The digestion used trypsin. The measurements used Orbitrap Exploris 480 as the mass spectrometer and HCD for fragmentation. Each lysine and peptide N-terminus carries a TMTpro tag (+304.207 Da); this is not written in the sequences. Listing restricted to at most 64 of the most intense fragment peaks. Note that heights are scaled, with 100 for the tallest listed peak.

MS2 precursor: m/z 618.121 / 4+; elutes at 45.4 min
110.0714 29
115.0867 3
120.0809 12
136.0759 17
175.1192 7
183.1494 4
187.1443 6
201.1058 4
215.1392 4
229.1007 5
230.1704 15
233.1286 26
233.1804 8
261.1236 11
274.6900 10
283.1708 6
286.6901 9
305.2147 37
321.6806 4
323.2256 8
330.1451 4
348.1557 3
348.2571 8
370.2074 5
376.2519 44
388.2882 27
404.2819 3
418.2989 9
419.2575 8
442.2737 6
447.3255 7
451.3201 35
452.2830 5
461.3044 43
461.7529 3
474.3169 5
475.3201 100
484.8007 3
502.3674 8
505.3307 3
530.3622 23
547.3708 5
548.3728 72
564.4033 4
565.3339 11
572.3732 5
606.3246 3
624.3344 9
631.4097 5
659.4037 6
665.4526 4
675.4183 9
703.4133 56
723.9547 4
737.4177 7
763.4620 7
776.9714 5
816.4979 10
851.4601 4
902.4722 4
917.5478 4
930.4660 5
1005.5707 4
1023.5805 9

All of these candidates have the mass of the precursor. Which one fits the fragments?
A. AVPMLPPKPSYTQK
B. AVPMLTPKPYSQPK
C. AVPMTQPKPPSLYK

Answer: B
b and y ion matches: 6 for A, 13 for B and 5 for C.

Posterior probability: 99%
What each peak is:
| m/z | ion |
|---|---|
| 136.0759 | Y immonium |
| 187.1443 | internal LT-CO |
| 201.1058 | internal PM-CO |
| 215.1392 | internal LT |
| 229.1007 | internal PM |
| 233.1286 | internal PY-CO |
| 261.1236 | internal PY |
| 274.6900 | y2++ |
| 305.2147 | cleaved tag |
| 330.1451 | internal PYS-H2O |
| 348.1557 | internal PYS |
| 348.2571 | a1+ |
| 376.2519 | b1+ |
| 447.3255 | a2+ |
| 451.3201 | y1+ |
| 475.3201 | b2+ |
| 530.3622 | y2-H2O+ |
| 548.3728 | y2+ |
| 572.3732 | b3+ |
| 631.4097 | internal TPK |
| 659.4037 | y3-NH3+ |
| 675.4183 | a4+ |
| 703.4133 | b4+ |
| 723.9547 | b8++ |
| 763.4620 | y4+ |
| 776.9714 | y8++ |
| 816.4979 | b5+ |
| 917.5478 | b6+ |
| 1005.5707 | y6-H2O+ |
| 1023.5805 | y6+ |